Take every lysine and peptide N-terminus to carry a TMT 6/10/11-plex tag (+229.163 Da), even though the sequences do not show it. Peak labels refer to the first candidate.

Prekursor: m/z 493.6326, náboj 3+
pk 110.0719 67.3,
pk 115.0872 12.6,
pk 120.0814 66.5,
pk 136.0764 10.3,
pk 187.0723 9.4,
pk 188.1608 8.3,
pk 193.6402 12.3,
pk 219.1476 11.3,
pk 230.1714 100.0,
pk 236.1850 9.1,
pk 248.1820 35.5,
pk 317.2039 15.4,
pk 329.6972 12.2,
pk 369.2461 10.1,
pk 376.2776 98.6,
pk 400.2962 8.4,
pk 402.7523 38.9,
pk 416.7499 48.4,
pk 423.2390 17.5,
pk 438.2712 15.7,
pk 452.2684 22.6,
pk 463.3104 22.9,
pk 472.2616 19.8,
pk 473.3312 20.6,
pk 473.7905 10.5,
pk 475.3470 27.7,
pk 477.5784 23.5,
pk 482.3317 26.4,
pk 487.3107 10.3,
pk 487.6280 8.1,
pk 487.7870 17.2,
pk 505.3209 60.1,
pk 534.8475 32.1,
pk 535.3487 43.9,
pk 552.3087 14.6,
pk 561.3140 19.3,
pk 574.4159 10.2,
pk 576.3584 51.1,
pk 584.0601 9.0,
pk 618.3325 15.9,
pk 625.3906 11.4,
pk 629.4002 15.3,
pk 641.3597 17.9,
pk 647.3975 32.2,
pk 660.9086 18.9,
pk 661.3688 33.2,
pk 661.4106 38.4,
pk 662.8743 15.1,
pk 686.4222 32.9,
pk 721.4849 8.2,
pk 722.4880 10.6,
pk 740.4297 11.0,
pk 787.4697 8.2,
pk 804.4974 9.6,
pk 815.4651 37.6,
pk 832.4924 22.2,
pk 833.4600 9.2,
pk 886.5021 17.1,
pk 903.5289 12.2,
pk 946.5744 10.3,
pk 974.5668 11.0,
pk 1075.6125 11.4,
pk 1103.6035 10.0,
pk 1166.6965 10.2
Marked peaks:
- y1, 376.2776
- y2, 505.3209
- y3, 576.3584
- y4, 647.3975
- y6, 833.4600
- b1++, 193.6402
- b5, 832.4924
- b5++, 416.7499
- b6, 903.5289
- b6++, 452.2684
- b7, 974.5668
- b7++, 487.7870
- b8, 1103.6035
- b8++, 552.3087
- y2-H2O, 487.3107
- y8-H2O, 1075.6125
- b2-NH3, 482.3317
- b3-NH3, 629.4002
- b4-NH3, 686.4222
- b5-NH3, 815.4651
- b6-NH3, 886.5021
- a5, 804.4974
- a7, 946.5744
- p-H2O+++, 487.6280
- internal GE, 187.0723
- imm F, 120.0814
- intact tag, 230.1714
Rank 1: RIFGEAAEK
Confidence: 99%
Formula: C61[13C]8H113N15[15N]2O18 | Monoisotopic mass: 1477.8659 Da | Explained intensity: 52% | Backbone bonds with an ion: 6 of 8 | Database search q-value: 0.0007 | Protein match: Neurofibromin (NF1, P21359) | Location: 69-77 | Species: Homo sapiens | Precursor neutral mass: 1477.876 Da

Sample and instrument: Material from Homo sapiens was analysed. MHC-I peptide immunoprecipitation from melanoma cell lines treated with MEK inhibitors (binimetinib or trametinib), multiplexed quantitative LC-MS/MS on Orbitrap Q Exactive HF-X or Orbitrap Exploris 480. Experimental condition: strain: SK-MEL-28; material: melanoma cells. Digestion was done with trypsin. The mass spectrometer used was Orbitrap Exploris 480, with HCD as the fragmentation method.